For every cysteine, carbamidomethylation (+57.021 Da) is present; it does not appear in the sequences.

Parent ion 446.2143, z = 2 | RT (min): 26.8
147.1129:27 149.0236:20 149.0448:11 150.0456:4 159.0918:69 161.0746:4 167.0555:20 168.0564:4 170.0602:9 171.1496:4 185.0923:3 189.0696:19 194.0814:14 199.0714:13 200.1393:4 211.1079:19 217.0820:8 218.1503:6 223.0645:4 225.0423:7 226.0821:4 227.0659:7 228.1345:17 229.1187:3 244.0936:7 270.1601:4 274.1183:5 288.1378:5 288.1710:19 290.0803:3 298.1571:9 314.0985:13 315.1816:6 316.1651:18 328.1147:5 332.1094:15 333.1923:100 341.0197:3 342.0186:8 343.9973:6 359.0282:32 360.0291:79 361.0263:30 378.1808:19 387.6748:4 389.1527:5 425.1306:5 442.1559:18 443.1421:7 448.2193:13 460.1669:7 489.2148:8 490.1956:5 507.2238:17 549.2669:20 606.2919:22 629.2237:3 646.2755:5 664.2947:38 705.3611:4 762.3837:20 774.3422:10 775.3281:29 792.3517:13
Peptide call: VQDTDWK
Chance of being right: 0.99
Also possible: none found
Molecular formula: C39H58N10O14 | Share of listed intensity explained: 48% | Cleavages seen: 6 of 6 | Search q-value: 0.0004 | Neutral mass: 890.414 Da | Order taken from the database: none
Assigned peaks: 147.1129 (y1), 333.1923 (y2), 448.2193 (y3), 549.2669 (y4), 664.2947 (y5), 792.3517 (y6), 228.1345 (b2), 315.1816 (y2-H2O), 316.1651 (y2-NH3), 774.3422 (y6-H2O), 775.3281 (y6-NH3), 387.6748 (y6-H2O^2), 211.1079 (b2-NH3), 200.1393 (a2), 199.0714 (internal-DT-H2O), 217.0820 (internal-DT), 244.0936 (internal-QD), 314.0985 (internal-DTD-H2O), 332.1094 (internal-DTD), 460.1669 (internal-QDTD), 159.0918 (immonium W)

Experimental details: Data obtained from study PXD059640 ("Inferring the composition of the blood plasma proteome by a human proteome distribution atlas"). The sample was prepared from Homo sapiens. enzyme=trypsin. Spectra from Q Exactive, fragmentation method HCD.